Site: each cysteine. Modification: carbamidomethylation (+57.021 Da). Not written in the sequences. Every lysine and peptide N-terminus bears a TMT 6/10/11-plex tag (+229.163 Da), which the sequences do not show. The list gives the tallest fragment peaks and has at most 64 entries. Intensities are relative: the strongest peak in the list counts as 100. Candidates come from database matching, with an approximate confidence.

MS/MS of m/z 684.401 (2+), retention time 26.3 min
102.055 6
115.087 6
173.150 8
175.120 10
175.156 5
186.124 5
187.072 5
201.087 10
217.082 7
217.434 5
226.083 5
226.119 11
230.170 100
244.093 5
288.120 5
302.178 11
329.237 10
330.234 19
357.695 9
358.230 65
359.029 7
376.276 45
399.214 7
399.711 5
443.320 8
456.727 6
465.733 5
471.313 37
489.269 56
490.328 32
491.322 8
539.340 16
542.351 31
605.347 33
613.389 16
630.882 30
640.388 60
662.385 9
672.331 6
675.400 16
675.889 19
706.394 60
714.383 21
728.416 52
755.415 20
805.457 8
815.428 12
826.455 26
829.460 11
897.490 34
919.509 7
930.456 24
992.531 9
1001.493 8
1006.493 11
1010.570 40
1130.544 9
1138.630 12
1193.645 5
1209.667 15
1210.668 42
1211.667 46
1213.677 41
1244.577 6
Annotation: 376.276 = y1 +K | 539.340 = y2 +Y | 640.388 = y3 +T | 755.415 = y4 +D | 826.455 = y5 +A | 897.490 = y6 +A | 1010.570 = y7 +L | 358.230 = b1 +Q | 471.313 = b2 +L | 542.351 = b3 +A | 613.389 = b4 +A | 728.416 = b5 +D | 829.460 = b6 +T | 992.531 = b7 +Y | 330.234 = a1 | 443.320 = a2 | 675.400 = parent-18^2 | 675.889 = parent-17^2 | 187.072 = int AD | 217.082 = int DT | 288.120 = int ADT | 230.170 = intact tag
Potential peptides:
1. QLAADTYK (prob. 0.99)
Modified residues: only the fixed ones
Backbone bonds with an ion: 7 of 7
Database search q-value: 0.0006
Protein: Somatotropin (Gh1, P01244)
Species: Rattus norvegicus
Precursor neutral mass: 1366.787 Da
Specificity: one end was not made by the enzyme

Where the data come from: Species sampled: Rattus norvegicus. Sample conditions: material: adenohypophysis; multiplexed conditions: negative control and GnRH (gonadorelin) treated. Digest: trypsin. These are HCD spectra acquired on Q Exactive HF.